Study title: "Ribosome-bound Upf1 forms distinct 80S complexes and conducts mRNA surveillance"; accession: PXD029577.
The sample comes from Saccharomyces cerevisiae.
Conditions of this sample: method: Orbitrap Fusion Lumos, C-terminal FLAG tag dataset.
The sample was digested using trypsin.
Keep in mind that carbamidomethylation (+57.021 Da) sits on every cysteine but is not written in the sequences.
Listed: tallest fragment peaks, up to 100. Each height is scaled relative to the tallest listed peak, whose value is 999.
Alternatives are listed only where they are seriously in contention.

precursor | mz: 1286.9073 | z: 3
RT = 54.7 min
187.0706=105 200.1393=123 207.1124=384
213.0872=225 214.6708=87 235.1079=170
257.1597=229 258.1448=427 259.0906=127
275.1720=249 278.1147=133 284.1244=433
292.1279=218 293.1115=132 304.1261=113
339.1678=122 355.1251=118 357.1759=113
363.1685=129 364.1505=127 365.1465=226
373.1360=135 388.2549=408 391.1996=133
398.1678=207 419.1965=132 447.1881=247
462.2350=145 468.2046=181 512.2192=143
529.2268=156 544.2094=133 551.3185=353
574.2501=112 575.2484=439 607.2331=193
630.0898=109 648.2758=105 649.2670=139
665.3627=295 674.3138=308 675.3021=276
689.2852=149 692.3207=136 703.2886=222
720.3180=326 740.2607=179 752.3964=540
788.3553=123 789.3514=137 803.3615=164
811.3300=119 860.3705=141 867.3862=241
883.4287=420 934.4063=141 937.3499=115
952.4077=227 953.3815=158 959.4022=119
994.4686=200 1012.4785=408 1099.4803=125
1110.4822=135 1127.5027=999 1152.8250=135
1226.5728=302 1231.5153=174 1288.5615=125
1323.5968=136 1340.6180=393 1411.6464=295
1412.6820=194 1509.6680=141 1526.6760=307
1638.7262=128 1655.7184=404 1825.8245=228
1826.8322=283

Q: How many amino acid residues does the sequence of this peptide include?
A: The peptide is 33 residues long.

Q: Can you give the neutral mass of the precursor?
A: (m/z − 1.00728) × 3 = 3857.700 Da.

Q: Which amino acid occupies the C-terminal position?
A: Lysine (K).

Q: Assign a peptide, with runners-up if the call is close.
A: AYEENLFSYNPDAYQVEGIEDANVDEMSNYLQK
Probability correct: 0.99
Other candidates: none in contention

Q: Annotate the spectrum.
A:
187.07: internal DA
207.11: a2
213.09: internal PD
235.11: b2
257.16: y2-H2O
258.14: y2-NH3
259.09: internal EE
275.17: y2
278.11: internal YN
284.12: internal PDA
292.13: internal YQ
293.11: internal YE
339.17: internal ENL-H2O
355.13: internal EEN-H2O
357.18: internal ENL
363.17: internal AYQ
364.15: b3
365.15: internal SYN
373.14: internal EEN
388.25: y3
391.20: internal YQV
398.17: internal FSY
447.19: internal PDAY
462.24: internal NLFS
551.32: y4
575.25: internal PDAYQ
607.23: b5
665.36: y5
674.31: internal PDAYQV
692.32: a6
703.29: b6-NH3
720.32: b6
752.40: y6
867.39: b7
883.43: y7
994.47: y8-H2O
1012.48: y8
1099.48: b9-H2O
1110.48: y9-NH3
1127.50: y9
1226.57: y10
1231.52: b10
1323.60: y11-NH3
1340.62: y11
1411.65: y12
1509.67: y13-NH3
1526.68: y13
1655.72: y14
1825.82: y16
1826.83: y16 13C

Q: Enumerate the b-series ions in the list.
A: b2, b3, b5, b6, b7 and b10.

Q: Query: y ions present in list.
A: y2, y3, y4, y5, y6, y7, y8, y9, y10, y11, y12, y13, y14 and y16.